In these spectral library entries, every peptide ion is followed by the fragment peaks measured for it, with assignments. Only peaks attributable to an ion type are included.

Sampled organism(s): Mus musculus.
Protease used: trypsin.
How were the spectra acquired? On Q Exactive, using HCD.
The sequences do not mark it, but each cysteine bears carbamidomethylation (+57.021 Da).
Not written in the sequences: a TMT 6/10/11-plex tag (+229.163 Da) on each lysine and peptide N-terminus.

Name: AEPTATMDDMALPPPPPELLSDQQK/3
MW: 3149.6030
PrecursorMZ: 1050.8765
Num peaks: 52
104.053 42 M immonium
167.118 21 PP-CO internal
195.112 36 PP internal
199.107 6 PT internal
205.100 5 TM-CO internal
227.102 14 EP internal
230.170 36 tag ion
233.095 5 TM internal
247.074 6 MD internal
273.212 5 a1
301.207 13 b1
324.155 8 PPE internal
340.186 11 PEL internal
348.121 5 TMD internal
362.101 19 MDD internal
376.275 22 y1
402.254 10 a2
421.207 5 PPPE internal
430.249 52 b2
437.239 7 PPEL internal
463.148 15 TMDD internal
504.333 11 y2
550.322 6 PPELL internal
615.363 6 y3-NH3
628.349 18 b4
632.392 32 y3
643.860 14 y9++
671.392 6 a5
692.386 100 y10++
699.386 43 b5
740.912 75 y11++
747.418 10 y4
782.423 17 b6-H2O
789.439 43 y12++
800.433 36 b6
834.450 29 y5
837.966 14 y13++
931.473 7 b7
947.536 16 y6
1046.501 16 b8
1060.618 11 y7
1161.527 63 b9
1286.713 28 y9
1292.568 28 b10
1335.608 7 a11
1363.605 38 b11
1383.766 32 y10
1448.695 6 a12
1476.688 14 b12
1480.819 36 y11
1577.872 13 y12
1674.924 10 y13
Confidence: near certain, 99%

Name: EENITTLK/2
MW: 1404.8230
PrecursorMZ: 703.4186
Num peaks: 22
230.170 100 tag ion
331.217 13 a1
359.212 20 b1
376.275 46 y1
460.260 6 a2
488.255 13 b2
489.359 17 y2
574.302 5 a3
590.406 11 y3
602.297 25 b3
687.386 11 a4
691.454 18 y4
694.414 10 parent-H2O++
715.381 14 b4
804.538 5 y5
816.428 9 b5
899.466 11 b6-H2O
917.477 14 b6
918.580 6 y6
1012.549 4 b7-H2O
1030.564 9 b7
1047.624 8 y7
Confidence: near certain, 99%

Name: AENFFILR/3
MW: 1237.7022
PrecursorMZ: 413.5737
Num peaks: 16
120.081 100 F immonium
158.092 5 y1-NH3
175.119 22 y1
230.170 9 tag ion
271.176 7 y2-NH3
273.212 4 a1
288.203 12 y2
301.207 15 b1
401.286 22 y3
402.255 4 a2
430.249 19 b2
516.297 8 a3
544.292 27 b3
548.354 11 y4
663.364 6 a4
691.362 5 b4
Confidence: near certain, 99%